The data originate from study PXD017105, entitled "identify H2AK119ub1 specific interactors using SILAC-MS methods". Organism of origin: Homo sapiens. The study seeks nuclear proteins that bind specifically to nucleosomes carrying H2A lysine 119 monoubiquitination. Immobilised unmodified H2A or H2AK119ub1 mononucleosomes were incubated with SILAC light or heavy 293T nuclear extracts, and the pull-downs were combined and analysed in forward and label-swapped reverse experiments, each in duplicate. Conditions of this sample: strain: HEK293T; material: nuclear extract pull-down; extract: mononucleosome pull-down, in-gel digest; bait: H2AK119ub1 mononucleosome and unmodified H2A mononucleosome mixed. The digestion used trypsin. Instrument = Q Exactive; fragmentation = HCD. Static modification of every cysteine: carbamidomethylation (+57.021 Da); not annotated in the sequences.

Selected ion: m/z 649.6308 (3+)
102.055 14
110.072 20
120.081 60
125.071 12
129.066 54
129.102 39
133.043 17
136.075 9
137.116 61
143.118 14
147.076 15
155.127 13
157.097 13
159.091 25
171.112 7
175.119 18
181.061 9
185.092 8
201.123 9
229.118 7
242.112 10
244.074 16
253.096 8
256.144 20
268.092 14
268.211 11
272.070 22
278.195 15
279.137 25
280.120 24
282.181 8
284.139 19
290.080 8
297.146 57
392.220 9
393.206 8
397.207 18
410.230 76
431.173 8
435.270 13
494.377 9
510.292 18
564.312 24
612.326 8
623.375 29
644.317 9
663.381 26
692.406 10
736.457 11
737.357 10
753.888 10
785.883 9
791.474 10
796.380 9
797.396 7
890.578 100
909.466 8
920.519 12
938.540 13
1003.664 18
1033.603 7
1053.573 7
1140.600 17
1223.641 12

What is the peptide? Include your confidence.
ECSPWM[+15.9949]SDFKVEFLR (confidence 99%)

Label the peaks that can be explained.
102.055  a1
120.081  imm. F
133.043  imm. C(cam)
159.091  imm. W
175.119  y1
272.070  b2-H2O
290.080  b2
431.173  int PWM[+15.9949]
435.270  y3
564.312  y4
612.326  y10-CH4SO 2+
644.317  y10 2+
663.381  y5
737.357  y11 2+
753.888  y12-CH4SO 2+
785.883  y12 2+
791.474  y6
920.519  y7-H2O
938.540  y7
1053.573  y8
1140.600  y9
1223.641  y10-CH4SO

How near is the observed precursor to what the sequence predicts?
Theoretical m/z = 649.6307, thus error = +0.2 ppm.

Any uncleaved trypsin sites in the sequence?
Missed sites: 1, after K10.